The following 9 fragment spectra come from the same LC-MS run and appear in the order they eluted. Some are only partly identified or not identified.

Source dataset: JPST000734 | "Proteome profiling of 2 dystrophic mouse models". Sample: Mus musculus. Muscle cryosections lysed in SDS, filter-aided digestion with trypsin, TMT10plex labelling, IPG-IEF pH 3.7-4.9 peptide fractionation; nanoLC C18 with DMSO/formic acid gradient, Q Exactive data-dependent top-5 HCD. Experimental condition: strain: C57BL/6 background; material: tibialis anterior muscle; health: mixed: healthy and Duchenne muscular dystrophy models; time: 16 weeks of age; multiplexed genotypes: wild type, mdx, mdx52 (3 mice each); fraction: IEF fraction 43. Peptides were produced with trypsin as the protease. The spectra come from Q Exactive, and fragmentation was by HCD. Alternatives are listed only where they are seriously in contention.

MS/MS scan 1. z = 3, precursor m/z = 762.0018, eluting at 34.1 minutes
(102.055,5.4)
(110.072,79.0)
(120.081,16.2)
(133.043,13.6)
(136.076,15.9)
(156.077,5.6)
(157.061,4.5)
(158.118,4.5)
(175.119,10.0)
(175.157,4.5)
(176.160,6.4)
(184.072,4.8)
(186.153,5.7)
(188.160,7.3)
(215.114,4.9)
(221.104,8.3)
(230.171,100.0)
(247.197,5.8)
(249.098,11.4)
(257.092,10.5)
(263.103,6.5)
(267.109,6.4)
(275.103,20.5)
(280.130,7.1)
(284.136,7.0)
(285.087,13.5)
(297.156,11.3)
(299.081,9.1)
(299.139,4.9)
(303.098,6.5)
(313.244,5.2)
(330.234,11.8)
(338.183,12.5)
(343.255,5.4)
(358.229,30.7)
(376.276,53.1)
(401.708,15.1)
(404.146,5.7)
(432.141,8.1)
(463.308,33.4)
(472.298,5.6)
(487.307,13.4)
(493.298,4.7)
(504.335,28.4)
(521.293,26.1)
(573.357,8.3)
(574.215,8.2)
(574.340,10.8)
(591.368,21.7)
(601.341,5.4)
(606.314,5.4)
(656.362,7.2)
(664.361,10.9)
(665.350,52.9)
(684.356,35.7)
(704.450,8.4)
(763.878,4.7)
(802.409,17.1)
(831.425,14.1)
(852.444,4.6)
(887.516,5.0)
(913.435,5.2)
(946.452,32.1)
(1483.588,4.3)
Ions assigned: 230.171 is whole tag | 110.072 is imm H | 376.276 is y1 | 665.350 is y3 | 684.356 is b3 | 946.452 is b5 | 358.229 is b1 | 521.293 is b2 | 802.409 is y4 | 120.081 is imm F | 136.076 is imm Y | 401.708 is y4++ | 831.425 is b4 | 133.043 is imm C(cam) | 487.307 is y2-H2O | 330.234 is a1 | 249.098 is internal-EH-H2O | 656.362 is a3 | 263.103 is internal-FD | 267.109 is internal-EH | 102.055 is imm E | 913.435 is y5-H2O | 493.298 is a2
Candidate peptides:
* [TMT6plex]-QYYFDC[Carbamidomethyl]SC[Carbamidomethyl]EHC[Carbamidomethyl]Q[Deamidated]K[TMT6plex] - 0.80
* other - 0.20

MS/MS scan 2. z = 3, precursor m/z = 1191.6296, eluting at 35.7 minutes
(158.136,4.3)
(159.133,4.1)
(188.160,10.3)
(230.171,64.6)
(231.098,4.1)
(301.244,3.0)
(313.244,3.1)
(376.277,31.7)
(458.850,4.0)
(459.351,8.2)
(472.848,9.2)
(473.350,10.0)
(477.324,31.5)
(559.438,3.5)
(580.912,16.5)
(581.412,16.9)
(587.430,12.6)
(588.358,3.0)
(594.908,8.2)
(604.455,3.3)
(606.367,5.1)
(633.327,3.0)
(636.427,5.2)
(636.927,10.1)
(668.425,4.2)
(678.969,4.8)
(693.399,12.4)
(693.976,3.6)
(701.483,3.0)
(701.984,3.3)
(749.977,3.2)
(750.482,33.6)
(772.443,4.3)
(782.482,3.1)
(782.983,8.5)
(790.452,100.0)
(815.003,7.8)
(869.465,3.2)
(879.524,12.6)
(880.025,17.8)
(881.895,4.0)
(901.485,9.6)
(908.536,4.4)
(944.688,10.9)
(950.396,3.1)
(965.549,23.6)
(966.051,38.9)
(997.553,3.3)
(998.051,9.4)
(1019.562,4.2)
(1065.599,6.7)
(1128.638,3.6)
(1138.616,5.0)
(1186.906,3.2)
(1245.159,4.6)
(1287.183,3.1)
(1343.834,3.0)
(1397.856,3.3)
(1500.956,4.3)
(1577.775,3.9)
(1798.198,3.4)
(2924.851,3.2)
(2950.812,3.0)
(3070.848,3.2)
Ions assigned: 790.452 is y5 | 230.171 is whole tag | 376.277 is y1 | 477.324 is y2 | 587.430 is b1 | 693.399 is y4 | 944.688 is b2 | 473.350 is b2++ M+1 | 901.485 is y6-NH3 | 998.051 is b11++ M+1 | 472.848 is b2++ | 782.983 is b7++ M+1 | 594.908 is b4++ | 606.367 is y3 | 1138.616 is b14-H2O++ | 772.443 is y5-H2O | 668.425 is b5++ | 1019.562 is y7 | 1577.775 is y12 | 559.438 is a1 | 997.553 is b11++ | 782.482 is b7++ | 588.358 is y3-H2O
Candidate peptides:
* [TMT6plex]-K[TMT6plex]K[TMT6plex]PFM[Oxidation]LDEEGDAQTEETQPSETK[TMT6plex] selected as M+2 - 0.98

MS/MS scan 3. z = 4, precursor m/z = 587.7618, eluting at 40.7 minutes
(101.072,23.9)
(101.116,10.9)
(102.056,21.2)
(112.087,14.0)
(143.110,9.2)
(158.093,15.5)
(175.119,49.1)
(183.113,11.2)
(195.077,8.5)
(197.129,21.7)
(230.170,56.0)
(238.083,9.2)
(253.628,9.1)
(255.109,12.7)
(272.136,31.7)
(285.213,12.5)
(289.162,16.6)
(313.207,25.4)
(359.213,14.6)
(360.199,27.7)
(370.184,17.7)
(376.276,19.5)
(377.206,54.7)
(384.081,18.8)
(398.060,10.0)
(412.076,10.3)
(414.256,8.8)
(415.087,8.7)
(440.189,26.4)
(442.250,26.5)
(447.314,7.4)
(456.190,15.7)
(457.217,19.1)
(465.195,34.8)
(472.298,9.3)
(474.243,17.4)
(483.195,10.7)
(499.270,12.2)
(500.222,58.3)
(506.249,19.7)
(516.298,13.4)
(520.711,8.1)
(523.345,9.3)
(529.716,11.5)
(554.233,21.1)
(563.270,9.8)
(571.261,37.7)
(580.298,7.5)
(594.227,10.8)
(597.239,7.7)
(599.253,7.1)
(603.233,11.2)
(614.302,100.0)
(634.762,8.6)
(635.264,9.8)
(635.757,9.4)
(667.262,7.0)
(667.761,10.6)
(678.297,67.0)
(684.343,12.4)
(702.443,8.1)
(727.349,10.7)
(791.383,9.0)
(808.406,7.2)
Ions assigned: -
Candidate peptides: no confident match

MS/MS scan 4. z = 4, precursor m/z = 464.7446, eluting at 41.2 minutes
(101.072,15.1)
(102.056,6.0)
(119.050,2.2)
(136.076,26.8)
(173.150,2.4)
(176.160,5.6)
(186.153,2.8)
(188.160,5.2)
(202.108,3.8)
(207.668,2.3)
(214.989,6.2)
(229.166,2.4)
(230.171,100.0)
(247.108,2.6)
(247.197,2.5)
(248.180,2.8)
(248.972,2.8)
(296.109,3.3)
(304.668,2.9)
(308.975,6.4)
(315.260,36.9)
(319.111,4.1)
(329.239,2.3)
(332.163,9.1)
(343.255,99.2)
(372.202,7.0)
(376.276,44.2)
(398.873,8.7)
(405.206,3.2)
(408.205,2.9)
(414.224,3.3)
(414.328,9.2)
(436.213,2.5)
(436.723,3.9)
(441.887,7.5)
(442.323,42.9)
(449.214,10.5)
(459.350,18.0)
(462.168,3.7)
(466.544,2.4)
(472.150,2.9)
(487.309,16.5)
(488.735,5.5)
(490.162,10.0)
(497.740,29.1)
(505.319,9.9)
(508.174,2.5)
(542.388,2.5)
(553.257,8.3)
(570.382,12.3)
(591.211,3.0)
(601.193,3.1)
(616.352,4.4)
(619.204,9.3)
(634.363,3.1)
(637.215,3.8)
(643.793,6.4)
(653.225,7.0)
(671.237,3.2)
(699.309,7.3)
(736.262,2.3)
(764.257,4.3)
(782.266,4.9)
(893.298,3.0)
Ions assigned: 230.171 is whole tag | 343.255 is b1 | 376.276 is y1 | 442.323 is b2 | 315.260 is a1 | 497.740 is y6++ | 136.076 is imm Y | 487.309 is y2-H2O | 101.072 is imm Q | 570.382 is b3 | 449.214 is y5++ | 490.162 is internal-PPQE[Cation:Ca] | 505.319 is y2 | 619.204 is internal-PPQE[Cation:Ca]E | 414.328 is a2 | 553.257 is y7-H2O++ | 699.309 is y9-NH3++ | 643.793 is y8++ | 102.056 is imm E | 488.735 is y6-H2O++ | 542.388 is a3
Candidate peptides:
* [TMT6plex]-LVQYEPPQEEK[TMT6plex], carrying a calcium ion in place of two protons (+37.947 Da) at an undetermined site - 0.90

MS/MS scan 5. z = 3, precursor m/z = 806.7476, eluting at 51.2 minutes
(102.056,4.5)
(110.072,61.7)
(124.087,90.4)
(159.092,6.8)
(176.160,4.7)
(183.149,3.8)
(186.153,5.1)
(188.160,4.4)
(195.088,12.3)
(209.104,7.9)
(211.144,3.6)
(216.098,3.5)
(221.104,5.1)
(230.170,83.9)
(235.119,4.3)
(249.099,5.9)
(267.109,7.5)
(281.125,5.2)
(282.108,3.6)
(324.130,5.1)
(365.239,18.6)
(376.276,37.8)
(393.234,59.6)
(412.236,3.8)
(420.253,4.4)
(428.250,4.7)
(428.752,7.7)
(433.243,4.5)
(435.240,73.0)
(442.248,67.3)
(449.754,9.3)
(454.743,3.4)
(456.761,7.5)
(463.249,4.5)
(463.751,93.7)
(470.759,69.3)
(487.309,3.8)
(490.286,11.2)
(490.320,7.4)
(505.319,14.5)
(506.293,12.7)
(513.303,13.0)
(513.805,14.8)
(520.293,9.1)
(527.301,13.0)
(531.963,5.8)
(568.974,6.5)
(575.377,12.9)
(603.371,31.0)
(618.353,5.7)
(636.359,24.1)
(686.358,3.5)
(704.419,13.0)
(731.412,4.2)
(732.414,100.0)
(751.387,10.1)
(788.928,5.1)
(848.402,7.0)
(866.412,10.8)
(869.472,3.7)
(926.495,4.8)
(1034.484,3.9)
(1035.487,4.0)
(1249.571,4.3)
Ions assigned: -
Candidate peptides: not identified

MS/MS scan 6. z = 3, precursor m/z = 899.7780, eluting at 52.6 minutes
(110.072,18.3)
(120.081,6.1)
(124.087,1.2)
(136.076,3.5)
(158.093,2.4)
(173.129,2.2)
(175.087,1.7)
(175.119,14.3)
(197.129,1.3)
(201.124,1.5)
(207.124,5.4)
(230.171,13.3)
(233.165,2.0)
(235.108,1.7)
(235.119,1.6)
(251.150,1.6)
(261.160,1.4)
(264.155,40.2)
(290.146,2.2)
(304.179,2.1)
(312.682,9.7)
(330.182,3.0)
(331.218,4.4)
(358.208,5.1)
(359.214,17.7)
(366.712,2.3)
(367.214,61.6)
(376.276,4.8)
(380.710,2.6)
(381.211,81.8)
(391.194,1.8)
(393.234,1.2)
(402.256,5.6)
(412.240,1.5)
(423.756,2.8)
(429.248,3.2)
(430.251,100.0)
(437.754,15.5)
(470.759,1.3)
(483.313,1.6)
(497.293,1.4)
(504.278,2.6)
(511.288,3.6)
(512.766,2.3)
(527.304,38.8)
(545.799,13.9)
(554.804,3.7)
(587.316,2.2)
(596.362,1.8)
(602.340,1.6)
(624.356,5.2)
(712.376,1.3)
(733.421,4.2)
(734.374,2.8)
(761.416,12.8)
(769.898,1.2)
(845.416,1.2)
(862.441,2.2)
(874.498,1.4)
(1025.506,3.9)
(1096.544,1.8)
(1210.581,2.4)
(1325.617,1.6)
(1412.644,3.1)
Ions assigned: 430.251 is b2 | 381.211 is b5++ | 527.304 is b3 | 110.072 is imm H | 359.214 is b1 | 437.754 is b6++ | 175.119 is y1 | 545.799 is b8-H2O++ | 230.171 is whole tag | 761.416 is b5 | 120.081 is imm F | 402.256 is a2 | 207.124 is internal-PH-CO | 624.356 is b4 | 331.218 is a1 | 733.421 is a5 | 1025.506 is y8-CH4SO | 554.804 is b8++ | 511.288 is b7++ | 136.076 is imm Y | 1412.644 is y12-CH4SO | 504.278 is y4 | 158.093 is y1-NH3 | 1210.581 is y10-CH4SO | 587.316 is y5-CH4SO | 173.129 is internal-SI-CO | 290.146 is y2 | 862.441 is y7-CH4SO | 233.165 is internal-IF-CO | 596.362 is a4 | 391.194 is y3 | 1096.544 is y9-CH4SO | 235.108 is internal-FS | 1325.617 is y11-CH4SO | 602.340 is b9-H2O++ | 235.119 is internal-PH | 251.150 is internal-HI | 412.240 is b2-H2O | 201.124 is internal-SI | 261.160 is internal-IF | 874.498 is b6 | 712.376 is b11++
Candidate peptides:
* [TMT6plex]-EAPPHIFSISDNAYQFM[Oxidation]LTDR - 0.99

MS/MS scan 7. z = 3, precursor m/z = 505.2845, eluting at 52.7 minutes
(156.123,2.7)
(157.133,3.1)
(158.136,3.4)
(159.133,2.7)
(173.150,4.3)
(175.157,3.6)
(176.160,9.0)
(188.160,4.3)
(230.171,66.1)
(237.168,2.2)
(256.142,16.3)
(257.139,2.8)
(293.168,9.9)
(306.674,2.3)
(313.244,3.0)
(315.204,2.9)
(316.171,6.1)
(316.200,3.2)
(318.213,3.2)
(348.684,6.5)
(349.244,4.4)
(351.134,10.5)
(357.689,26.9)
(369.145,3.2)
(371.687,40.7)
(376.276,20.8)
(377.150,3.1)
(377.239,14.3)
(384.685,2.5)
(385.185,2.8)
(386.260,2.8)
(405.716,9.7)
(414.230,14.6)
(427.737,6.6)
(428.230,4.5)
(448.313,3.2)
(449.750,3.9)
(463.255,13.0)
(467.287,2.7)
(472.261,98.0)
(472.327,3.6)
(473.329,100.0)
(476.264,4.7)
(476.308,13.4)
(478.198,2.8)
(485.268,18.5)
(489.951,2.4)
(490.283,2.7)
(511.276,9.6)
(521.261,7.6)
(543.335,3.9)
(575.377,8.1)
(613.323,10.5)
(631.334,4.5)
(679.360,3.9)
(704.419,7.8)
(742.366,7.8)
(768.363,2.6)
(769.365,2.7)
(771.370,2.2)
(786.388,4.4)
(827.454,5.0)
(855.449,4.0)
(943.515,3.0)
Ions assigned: 473.329 is y2 | 230.171 is whole tag | 376.276 is y1 | 377.239 is b1 | 476.308 is b2 | 575.377 is b3 | 742.366 is b4 | 827.454 is a5 | 349.244 is a1 | 855.449 is b5 | 448.313 is a2 | 237.168 is y2++
Candidate peptides:
* [TMT6plex]-FVVELADPK[TMT6plex] with a calcium ion in place of two protons (+37.947 Da) (unlocalised) - 0.90

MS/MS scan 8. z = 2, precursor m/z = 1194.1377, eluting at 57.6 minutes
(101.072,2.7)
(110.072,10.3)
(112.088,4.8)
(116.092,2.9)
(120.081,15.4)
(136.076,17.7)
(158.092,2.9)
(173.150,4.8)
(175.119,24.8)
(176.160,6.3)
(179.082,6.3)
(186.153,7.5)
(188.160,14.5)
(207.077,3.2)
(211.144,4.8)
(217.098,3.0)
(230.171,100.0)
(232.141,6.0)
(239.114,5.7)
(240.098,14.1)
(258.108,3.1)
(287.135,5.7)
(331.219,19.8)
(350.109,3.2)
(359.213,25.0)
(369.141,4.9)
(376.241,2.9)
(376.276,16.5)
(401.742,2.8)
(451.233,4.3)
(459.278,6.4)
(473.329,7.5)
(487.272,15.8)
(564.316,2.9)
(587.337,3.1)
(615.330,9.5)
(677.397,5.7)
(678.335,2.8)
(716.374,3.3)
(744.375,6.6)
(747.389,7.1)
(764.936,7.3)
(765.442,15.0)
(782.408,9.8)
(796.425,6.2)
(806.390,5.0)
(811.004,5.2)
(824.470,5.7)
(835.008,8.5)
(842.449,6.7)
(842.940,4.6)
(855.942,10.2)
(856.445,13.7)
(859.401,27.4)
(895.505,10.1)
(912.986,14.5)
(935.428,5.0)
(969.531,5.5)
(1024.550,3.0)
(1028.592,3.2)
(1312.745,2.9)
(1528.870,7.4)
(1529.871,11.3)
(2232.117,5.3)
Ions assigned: -
Candidate peptides: unassigned

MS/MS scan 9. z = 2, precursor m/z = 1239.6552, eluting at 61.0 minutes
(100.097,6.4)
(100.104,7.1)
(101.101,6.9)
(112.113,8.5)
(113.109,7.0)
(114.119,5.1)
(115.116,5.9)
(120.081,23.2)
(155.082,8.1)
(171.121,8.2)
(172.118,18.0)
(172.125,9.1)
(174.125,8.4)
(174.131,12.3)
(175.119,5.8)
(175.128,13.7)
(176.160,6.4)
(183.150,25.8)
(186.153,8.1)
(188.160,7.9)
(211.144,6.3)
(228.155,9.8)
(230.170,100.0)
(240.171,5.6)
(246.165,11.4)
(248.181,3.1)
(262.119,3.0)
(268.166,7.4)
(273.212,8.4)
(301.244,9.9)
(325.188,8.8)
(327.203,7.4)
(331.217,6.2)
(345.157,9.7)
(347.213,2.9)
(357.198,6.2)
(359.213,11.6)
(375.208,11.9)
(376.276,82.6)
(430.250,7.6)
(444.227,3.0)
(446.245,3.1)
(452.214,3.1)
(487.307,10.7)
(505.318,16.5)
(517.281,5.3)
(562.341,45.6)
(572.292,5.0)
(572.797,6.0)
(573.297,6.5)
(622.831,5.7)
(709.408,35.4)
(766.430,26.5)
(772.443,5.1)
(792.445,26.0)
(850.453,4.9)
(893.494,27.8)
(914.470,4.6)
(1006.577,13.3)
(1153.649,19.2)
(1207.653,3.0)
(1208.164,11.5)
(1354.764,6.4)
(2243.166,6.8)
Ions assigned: 230.170 is whole tag | 376.276 is y1 | 562.341 is y3 | 709.408 is y4 | 893.494 is y6-CH4SO | 792.445 is y5-CH4SO | 120.081 is imm F | 1153.649 is y8-CH4SO | 505.318 is y2 | 1006.577 is y7-CH4SO | 359.213 is b1 | 487.307 is y2-H2O | 430.250 is b2 | 331.217 is a1 | 517.281 is b3 | 914.470 is b7 | 1207.653 is p-CH4SO++
Candidate peptides:
* [TMT6plex]-EASGP[Oxidation]INFTVFLTM[Oxidation]FGEK[TMT6plex] - 0.25
* other - 0.75